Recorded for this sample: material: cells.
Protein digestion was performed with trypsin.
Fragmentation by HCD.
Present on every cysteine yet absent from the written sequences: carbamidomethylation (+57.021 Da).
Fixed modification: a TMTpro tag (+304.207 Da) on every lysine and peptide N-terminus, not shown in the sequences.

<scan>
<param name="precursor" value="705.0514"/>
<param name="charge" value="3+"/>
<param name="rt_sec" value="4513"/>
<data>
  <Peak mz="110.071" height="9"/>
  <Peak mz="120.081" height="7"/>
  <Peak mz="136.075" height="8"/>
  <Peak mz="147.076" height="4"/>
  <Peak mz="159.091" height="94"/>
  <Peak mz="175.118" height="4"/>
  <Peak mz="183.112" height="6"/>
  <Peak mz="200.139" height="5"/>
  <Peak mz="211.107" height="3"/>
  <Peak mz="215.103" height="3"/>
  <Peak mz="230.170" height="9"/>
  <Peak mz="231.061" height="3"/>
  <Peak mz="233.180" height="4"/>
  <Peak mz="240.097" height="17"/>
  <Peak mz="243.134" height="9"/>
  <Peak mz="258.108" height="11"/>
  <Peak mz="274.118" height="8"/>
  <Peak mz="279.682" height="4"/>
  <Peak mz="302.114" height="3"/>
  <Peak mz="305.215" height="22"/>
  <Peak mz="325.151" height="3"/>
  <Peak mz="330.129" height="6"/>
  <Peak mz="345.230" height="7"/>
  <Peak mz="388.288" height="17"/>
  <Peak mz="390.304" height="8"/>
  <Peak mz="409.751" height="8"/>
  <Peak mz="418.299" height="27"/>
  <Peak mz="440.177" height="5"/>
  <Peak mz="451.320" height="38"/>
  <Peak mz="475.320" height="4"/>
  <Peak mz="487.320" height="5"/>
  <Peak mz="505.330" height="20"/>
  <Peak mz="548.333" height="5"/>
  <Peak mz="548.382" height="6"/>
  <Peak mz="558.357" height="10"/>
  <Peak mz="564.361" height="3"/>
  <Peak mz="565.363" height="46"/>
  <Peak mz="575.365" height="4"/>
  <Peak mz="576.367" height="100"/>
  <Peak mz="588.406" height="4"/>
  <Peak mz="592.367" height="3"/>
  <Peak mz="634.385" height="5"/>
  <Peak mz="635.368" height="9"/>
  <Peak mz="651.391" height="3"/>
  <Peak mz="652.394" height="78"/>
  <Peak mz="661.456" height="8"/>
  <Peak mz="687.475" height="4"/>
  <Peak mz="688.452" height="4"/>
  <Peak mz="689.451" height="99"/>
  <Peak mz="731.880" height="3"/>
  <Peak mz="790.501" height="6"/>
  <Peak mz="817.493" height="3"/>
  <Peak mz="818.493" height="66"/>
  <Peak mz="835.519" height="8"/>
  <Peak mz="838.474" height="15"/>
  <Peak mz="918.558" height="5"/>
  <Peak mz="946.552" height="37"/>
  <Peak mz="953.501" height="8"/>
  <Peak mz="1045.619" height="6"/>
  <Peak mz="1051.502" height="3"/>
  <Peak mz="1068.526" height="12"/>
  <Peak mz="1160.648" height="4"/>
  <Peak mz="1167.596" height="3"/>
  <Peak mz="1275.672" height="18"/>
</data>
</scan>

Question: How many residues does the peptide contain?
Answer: 13 residues long.

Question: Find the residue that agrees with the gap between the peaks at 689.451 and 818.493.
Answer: The gap comes to 129.042. The residue that fits is glutamate (E), residue mass 129.043.

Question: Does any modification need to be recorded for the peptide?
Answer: Negative.

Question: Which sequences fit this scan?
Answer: ISALEQVDDWSNK, probability 99%

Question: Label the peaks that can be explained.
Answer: Imm-W 159.09, VD internal 215.10, DD internal 231.06, EQ-H2O internal 240.10, LE internal 243.13, EQ internal 258.11, WS internal 274.12, DW internal 302.11, tag ion 305.22, VDD internal 330.13, a(1) 390.30, b(1) 418.30, y(1) 451.32, b(2)-H2O 487.32, b(2) 505.33, y(2)-NH3 548.33, b(3)-H2O 558.36, y(2) 565.36, b(3) 576.37, y(3)-H2O 634.39, y(3)-NH3 635.37, y(3) 652.39, a(4) 661.46, b(4) 689.45, a(5) 790.50, b(5) 818.49, y(4) 838.47, a(6) 918.56, b(6) 946.55, y(5) 953.50, b(7) 1045.62, y(6)-NH3 1051.50, y(6) 1068.53, b(8) 1160.65, y(7) 1167.60, b(9) 1275.67

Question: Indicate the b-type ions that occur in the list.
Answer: b1, b2, b3, b4, b5, b6, b7, b8 and b9.

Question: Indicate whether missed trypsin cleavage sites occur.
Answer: Missed sites: 0.

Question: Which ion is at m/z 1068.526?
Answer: Peak m/z 1068.526 -> y(6): the last 6 residues (DDWSNK), charge 1+.